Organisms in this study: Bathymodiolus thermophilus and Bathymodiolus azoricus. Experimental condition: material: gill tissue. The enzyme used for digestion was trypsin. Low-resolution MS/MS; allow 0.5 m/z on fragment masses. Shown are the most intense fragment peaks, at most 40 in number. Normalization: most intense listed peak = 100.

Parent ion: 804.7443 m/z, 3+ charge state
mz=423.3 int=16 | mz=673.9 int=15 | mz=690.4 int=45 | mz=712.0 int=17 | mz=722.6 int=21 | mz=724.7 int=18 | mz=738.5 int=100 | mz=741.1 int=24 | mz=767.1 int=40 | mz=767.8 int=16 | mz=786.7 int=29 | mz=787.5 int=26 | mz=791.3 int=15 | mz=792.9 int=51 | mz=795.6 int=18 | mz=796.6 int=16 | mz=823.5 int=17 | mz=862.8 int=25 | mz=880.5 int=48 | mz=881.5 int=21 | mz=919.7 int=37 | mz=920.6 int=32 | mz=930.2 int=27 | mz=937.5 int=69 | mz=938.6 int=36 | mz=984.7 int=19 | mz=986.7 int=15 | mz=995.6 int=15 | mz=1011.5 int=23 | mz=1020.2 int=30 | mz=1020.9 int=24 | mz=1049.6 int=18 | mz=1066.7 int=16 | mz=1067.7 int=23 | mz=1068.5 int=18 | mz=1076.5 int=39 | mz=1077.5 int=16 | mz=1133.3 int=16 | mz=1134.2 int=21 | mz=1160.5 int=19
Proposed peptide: FLIAELDKDN(+0.98)GEEGGTSVIYLK - 80%
Precursor neutral mass: 2411.211 Da
Fragment assignments: 423.3 -> y3 +YLK, 722.6 -> y6 +SVI, 823.5 -> y7 +T, 880.5 -> y8 +G, 937.5 -> y9 +G, 1066.7 -> y10 +E, 984.7 -> y18²⁺, 1020.2 -> y19²⁺ +A, 1076.5 -> y20²⁺ +I, 1133.3 -> y21²⁺ +L, 1160.5 -> b10, 673.9 -> b12²⁺ +GE, 738.5 -> b13²⁺ +E, 767.1 -> b14²⁺ +G, 795.6 -> b15²⁺ +G, 995.6 -> b19²⁺, 1049.6 -> y10-NH3, 930.2 -> b18-H2O²⁺, 986.7 -> b19-H2O²⁺, 881.5 -> y8+i, 938.6 -> y9+i